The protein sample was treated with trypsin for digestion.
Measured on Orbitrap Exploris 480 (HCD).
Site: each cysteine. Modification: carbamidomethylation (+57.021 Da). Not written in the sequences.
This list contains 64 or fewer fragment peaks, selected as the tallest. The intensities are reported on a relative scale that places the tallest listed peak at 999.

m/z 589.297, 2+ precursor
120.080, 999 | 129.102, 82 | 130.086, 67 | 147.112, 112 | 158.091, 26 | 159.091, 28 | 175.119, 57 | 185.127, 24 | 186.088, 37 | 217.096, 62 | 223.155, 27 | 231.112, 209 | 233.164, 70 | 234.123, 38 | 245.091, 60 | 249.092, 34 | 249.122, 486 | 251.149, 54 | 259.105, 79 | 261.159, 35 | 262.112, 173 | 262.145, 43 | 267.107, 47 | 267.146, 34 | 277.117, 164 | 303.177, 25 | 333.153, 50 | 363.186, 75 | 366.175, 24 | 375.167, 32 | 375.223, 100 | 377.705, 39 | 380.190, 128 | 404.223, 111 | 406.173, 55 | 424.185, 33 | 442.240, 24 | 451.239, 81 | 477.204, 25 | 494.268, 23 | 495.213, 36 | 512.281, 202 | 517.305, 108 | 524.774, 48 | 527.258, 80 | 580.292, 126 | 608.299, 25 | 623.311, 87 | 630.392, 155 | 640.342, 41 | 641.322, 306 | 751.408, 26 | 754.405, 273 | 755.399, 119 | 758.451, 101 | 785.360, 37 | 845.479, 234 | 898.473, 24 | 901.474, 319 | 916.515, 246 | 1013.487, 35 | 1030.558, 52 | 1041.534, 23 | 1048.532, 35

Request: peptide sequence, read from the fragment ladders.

Since the precursor at m/z 589.297 has charge 2+, its neutral mass is 1176.579 Da.

The y series is read from the C-terminus and starts from water plus a proton (19.018):
y1 147.112: +128.094 = K
y3 375.223: +228.111 = tentatively D + L/I, or E + V, or M + P, order unknown
y4 512.281: +137.058 = H
y5 641.322: +129.041 = E
y6 754.405: +113.083 = L/I
y7 901.474: +147.069 = F
y8 1048.532: +147.058 = F
Subtract the last y ion from the whole peptide (MH+): 129.05 = E

Take a proton (1.007) as the start and read the b series from the N-terminus:
b2 277.117: +276.110 = tentatively E + F, order unknown
b3 424.185: +147.068 = F

So far the sequence reads EFFLEH[228.111]K, with masses in place of the unread parts. L = Leu or Ile.

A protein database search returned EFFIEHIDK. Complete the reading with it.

ID accounts for the 228.111 gap (calc. 228.111).
Whole peptide: calculated 1176.582 Da, measured 1176.579.

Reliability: 99%
Peak annotations:
Imm-F	120.08
y1-H2O	129.10
y1-NH3	130.09
y1	147.11
HI-CO internal	223.16
FI-CO internal	233.16
a2	249.12
HI internal	251.15
b2-H2O	259.11
FI internal	261.16
EH internal	267.11
b2	277.12
HID internal	366.18
y3	375.22
y6²⁺	377.71
IEH internal	380.19
b3-H2O	406.17
b3	424.19
y7-H2O²⁺	442.24
y7²⁺	451.24
y4-H2O	494.27
EHID internal	495.21
y4	512.28
y8²⁺	524.77
FIEH internal	527.26
precursor-H2O²⁺	580.29
y5-H2O	623.31
y5	641.32
y6	754.41
b6-H2O	785.36
y7	901.47
y8	1048.53